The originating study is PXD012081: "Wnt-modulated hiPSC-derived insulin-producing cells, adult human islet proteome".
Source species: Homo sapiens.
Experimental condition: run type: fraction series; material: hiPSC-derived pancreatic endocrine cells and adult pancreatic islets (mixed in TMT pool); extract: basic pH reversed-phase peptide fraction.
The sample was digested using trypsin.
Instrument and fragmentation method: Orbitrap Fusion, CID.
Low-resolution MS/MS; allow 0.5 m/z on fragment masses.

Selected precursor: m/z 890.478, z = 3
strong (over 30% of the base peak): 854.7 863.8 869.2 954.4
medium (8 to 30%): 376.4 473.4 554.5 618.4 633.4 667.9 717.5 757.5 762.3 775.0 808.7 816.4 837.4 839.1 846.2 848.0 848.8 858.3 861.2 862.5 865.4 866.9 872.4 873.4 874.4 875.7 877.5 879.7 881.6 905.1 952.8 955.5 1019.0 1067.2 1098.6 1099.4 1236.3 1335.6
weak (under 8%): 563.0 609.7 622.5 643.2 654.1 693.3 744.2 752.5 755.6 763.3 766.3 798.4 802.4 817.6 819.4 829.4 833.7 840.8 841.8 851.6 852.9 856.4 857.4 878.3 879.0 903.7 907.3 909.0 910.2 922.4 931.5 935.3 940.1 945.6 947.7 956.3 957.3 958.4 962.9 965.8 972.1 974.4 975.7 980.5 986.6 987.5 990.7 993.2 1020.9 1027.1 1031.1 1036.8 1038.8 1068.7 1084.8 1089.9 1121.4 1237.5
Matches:
- [+229.1629]-NVQALTHNQVVDM[+15.9949]LVEC[+57.0215]PK[+229.1629] (confidence 0.99)
PTMs: a TMT 6/10/11-plex tag on the N-terminus, oxidation on M13, carbamidomethylation on C17 and a TMT 6/10/11-plex tag on K19; Bond coverage: 13 of 18; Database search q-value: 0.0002; Protein: Membrane-associated guanylate kinase, WW and PDZ domain-containing protein 1 (MAGI1, Q96QZ7); Species: Homo sapiens; Measured neutral mass: 2668.412 Da
What each peak is: 376.4: y1+, 473.4: y2+, 554.5: b8++, 618.4: b9++, 633.4: y3+, 667.9: b10++, 717.5: b11++, 762.3: y4+, 763.3: y4+ isotope, 775.0: b12++, 839.1: y12++, 848.8: b13++, 856.4: b6+, 861.2: y5+, 905.1: b14++, 954.4: b15++, 974.4: y6+, 1019.0: b16++, 1099.4: b17++, 1335.6: y9+